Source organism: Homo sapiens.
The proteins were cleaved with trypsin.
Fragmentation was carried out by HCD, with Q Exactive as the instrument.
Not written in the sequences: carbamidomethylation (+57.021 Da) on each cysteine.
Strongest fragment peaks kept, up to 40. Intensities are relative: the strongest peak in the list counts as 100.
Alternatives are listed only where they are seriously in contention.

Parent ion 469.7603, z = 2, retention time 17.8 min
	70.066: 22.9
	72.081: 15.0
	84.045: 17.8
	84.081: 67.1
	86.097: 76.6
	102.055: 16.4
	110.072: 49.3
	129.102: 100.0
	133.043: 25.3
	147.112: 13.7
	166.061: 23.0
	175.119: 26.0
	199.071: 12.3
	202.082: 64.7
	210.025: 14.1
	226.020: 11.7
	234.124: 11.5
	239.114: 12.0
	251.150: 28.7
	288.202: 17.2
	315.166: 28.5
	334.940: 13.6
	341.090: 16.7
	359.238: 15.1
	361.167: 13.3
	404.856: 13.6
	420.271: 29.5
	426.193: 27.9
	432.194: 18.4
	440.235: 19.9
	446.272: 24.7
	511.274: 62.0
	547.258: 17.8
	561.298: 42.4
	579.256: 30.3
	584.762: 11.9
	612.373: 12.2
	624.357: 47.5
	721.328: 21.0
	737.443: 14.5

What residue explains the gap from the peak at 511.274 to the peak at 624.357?
For a gap of 113.083, the match is leucine or isoleucine (L/I), with residue mass 113.084.

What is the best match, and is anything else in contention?
SNLLAHQR
How sure: 90%
Also possible: SNLIAHQR (10%)
I/L variants: identical fragment masses.

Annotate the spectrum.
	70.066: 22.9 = ?
	72.081: 15.0 = ?
	84.045: 17.8 = immonium Q-NH3
	84.081: 67.1 = ?
	86.097: 76.6 = immonium L/I
	102.055: 16.4 = ?
	110.072: 49.3 = immonium H
	129.102: 100.0 = ?
	133.043: 25.3 = ?
	147.112: 13.7 = ?
	166.061: 23.0 = ?
	175.119: 26.0 = y1+
	199.071: 12.3 = ?
	202.082: 64.7 = b2+
	210.025: 14.1 = ?
	226.020: 11.7 = ?
	234.124: 11.5 = ?
	239.114: 12.0 = ?
	251.150: 28.7 = ?
	288.202: 17.2 = ?
	315.166: 28.5 = b3+
	334.940: 13.6 = ?
	341.090: 16.7 = ?
	359.238: 15.1 = ?
	361.167: 13.3 = ?
	404.856: 13.6 = ?
	420.271: 29.5 = ?
	426.193: 27.9 = ?
	432.194: 18.4 = ?
	440.235: 19.9 = y3+
	446.272: 24.7 = ?
	511.274: 62.0 = y4+
	547.258: 17.8 = ?
	561.298: 42.4 = ?
	579.256: 30.3 = ?
	584.762: 11.9 = ?
	612.373: 12.2 = ?
	624.357: 47.5 = y5+
	721.328: 21.0 = ?
	737.443: 14.5 = y6+

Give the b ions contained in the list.
b2 and b3.

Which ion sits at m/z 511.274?
m/z 511.274 corresponds to y4+, i.e. the last 4 residues (AHQR), charge 1+.

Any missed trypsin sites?
Zero missed sites.

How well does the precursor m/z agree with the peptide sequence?
The calculated value is m/z 469.7620, and the resulting error is -3.5 ppm.